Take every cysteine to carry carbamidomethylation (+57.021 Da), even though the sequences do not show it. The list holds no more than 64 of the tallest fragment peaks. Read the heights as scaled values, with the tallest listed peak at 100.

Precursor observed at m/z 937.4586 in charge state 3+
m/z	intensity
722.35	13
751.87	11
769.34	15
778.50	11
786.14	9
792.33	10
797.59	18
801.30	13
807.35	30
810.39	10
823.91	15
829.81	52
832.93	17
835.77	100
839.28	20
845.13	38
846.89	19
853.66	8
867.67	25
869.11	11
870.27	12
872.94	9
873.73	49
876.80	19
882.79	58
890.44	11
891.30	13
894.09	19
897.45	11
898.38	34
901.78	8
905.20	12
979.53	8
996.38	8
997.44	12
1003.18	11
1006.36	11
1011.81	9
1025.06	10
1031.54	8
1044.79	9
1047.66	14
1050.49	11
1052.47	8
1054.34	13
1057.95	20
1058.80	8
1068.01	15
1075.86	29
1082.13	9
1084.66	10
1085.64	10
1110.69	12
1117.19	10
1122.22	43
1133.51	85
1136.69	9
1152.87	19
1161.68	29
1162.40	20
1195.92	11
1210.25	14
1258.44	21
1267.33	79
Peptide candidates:
1. DSSRFEKFSFTFNGLKEEDGPILF, highly likely
PTMs: none | From protein: Glucose-6-phosphate isomerase (pgi1, P78917) | Residues: 35-58 | Measured neutral mass: 2809.354 Da | Order not shown by the fragments: D1-E6, K7-F8, S9-N13, G14-L15, K16-D19, L23-F24
Ion assignments:
722.35	13	b6
751.87	11	unassigned
769.34	15	unassigned
778.50	11	unassigned
786.14	9	unassigned
792.33	10	unassigned
797.59	18	b13^2
801.30	13	unassigned
807.35	30	unassigned
810.39	10	unassigned
823.91	15	unassigned
829.81	52	unassigned
832.93	17	unassigned
835.77	100	unassigned
839.28	20	unassigned
845.13	38	b22^3
846.89	19	unassigned
853.66	8	unassigned
867.67	25	unassigned
869.11	11	unassigned
870.27	12	unassigned
872.94	9	unassigned
873.73	49	unassigned
876.80	19	unassigned
882.79	58	b15^2 or b23^3
890.44	11	unassigned
891.30	13	unassigned
894.09	19	unassigned
897.45	11	unassigned
898.38	34	unassigned
901.78	8	unassigned
905.20	12	unassigned
979.53	8	unassigned
996.38	8	unassigned
997.44	12	b8
1003.18	11	unassigned
1006.36	11	unassigned
1011.81	9	unassigned
1025.06	10	unassigned
1031.54	8	unassigned
1044.79	9	unassigned
1047.66	14	y9
1050.49	11	unassigned
1052.47	8	unassigned
1054.34	13	unassigned
1057.95	20	unassigned
1058.80	8	unassigned
1068.01	15	unassigned
1075.86	29	unassigned
1082.13	9	unassigned
1084.66	10	unassigned
1085.64	10	unassigned
1110.69	12	unassigned
1117.19	10	unassigned
1122.22	43	unassigned
1133.51	85	b19^2
1136.69	9	unassigned
1152.87	19	unassigned
1161.68	29	b20^2
1162.40	20	unassigned
1195.92	11	unassigned
1210.25	14	b21^2
1258.44	21	unassigned
1267.33	79	unassigned

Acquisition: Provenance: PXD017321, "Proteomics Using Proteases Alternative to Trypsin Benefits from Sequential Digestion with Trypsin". Species: Schizosaccharomyces pombe OY26. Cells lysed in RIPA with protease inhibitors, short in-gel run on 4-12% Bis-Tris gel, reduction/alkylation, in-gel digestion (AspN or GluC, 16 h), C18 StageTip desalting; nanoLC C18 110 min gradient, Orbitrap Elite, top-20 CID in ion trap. Conditions of this sample: strain: oy26; material: whole cell lysate; extract: in-gel digest with AspN. Peptides were produced with Asp-N as the protease. These are CID spectra acquired on LTQ Orbitrap Elite. Fragments were measured at unit resolution, so match them within 0.5 m/z.